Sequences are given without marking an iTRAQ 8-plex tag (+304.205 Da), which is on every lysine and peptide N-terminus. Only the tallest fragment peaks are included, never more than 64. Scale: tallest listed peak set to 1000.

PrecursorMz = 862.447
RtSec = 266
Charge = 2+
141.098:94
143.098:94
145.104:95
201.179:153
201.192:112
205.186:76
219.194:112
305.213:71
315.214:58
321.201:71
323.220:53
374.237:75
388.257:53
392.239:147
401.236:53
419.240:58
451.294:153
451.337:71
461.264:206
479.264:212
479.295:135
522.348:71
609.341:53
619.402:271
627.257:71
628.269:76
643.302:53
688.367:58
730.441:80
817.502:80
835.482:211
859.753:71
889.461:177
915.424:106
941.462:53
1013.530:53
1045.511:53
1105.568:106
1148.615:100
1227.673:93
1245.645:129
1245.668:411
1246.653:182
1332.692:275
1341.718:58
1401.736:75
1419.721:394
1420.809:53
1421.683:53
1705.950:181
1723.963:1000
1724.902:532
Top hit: SSPPTDSEPAK (99%)
Modifications: only the fixed ones | Matched intensity: 30% | Backbone bonds with an ion: 6 of 10 | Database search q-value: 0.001 | Protein match: MBD domain-containing protein (Ahy_A07g037392, A0A445CIM7) | Measured neutral mass: 1722.879 Da | Order not fixed by the main ion series: P4-D6, S7-E8, A10-K11
Explained peaks:
m/z 305.21: tag ion
m/z 392.24: b1
m/z 461.26: b2-H2O
m/z 522.35: y2
m/z 619.40: y3
m/z 627.26: int. PPTDSE
m/z 730.44: y4-H2O
m/z 835.48: y5
m/z 889.46: b6
m/z 1148.62: y8
m/z 1227.67: y9-H2O
m/z 1245.67: y9
m/z 1332.69: y10

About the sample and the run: Material from Arachis hypogaea was analysed. Sample details: run type: fraction series; material: shell; extract: high-pH reversed-phase peptide fraction; itraq channels: mixed treatment conditions. The enzyme used for digestion was trypsin. The peptides were measured on TripleTOF 5600.